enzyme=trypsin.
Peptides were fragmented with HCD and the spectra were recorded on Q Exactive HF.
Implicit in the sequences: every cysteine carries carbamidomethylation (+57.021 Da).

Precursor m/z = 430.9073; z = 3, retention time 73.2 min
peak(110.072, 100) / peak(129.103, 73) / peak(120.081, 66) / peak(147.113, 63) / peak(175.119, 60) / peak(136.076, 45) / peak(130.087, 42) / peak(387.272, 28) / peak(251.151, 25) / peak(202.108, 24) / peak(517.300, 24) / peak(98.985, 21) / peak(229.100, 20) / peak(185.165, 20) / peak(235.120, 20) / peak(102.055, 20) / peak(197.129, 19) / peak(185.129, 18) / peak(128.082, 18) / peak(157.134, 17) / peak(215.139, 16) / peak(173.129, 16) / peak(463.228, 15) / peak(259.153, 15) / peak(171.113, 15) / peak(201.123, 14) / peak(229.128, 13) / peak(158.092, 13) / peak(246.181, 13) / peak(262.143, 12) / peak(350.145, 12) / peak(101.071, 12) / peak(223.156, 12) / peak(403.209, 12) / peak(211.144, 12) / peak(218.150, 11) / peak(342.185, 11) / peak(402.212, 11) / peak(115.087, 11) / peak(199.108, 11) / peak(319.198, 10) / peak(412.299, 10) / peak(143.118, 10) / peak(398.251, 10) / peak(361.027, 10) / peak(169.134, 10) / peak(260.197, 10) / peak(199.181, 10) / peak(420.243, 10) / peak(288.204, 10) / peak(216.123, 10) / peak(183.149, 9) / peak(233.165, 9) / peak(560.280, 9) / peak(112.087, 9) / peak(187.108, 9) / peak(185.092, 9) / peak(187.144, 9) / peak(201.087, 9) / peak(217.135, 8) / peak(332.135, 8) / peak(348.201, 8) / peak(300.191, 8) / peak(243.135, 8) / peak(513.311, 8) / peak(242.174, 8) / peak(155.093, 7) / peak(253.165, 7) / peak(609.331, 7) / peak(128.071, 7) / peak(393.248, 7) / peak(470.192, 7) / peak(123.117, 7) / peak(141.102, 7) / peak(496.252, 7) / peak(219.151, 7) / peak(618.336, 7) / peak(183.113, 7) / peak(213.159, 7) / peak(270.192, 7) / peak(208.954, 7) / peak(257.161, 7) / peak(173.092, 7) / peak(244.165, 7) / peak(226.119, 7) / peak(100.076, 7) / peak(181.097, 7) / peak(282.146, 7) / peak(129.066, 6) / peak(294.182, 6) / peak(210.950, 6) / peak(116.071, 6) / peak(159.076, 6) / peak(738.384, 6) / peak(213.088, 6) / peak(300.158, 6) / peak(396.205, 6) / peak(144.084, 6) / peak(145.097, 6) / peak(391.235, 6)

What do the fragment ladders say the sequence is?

From precursor m/z 430.9073 and charge 3+, the neutral mass comes to 1289.700 Da.

y ladder from the C-terminus, baseline water + proton = 19.018:
y1 147.113: +128.095 = K
y2 218.150: +71.037 = A
y3 319.198: +101.048 = T
y4 420.243: +101.045 = T
y5 517.300: +97.057 = P
y6 618.336: +101.036 = T
Mass difference, last y ion to MH+: 672.37 = a stretch of undetermined residues

b series | from N-terminus | start H+ (1.007):
b2 213.088: +212.081 = a gap that fits D + P (order open)
b3 350.145: +137.057 = H
b4 463.228: +113.083 = L/I
b5 560.280: +97.052 = P

Joining the ladders at b 560.280 and y 618.336: 113.10 = L/I

Reading, N- to C-terminus: {212.081}HLPLTPTTAK (unresolved stretches are given as masses). Read L as L or I.

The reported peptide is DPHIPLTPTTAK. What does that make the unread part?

DP weighs 212.080, for the gap of 212.081.
Whole peptide: calculated 1289.698 Da, measured 1289.700.

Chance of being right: 99%
Peak assignments: 110.07 [immonium H], 129.10 [y1-H2O], 147.11 [y1], 130.09 [y1-NH3], 517.30 [y5], 463.23 [b4], 259.15 [y5++], 201.12 [y2-NH3], 350.15 [b3], 218.15 [y2], 319.20 [y3], 420.24 [y4], 560.28 [b5], 185.09 [a2], 332.14 [b3-H2O], 348.20 [int PHI], 618.34 [y6], 282.15 [int TPT-H2O], 213.09 [b2], 300.16 [int TPT]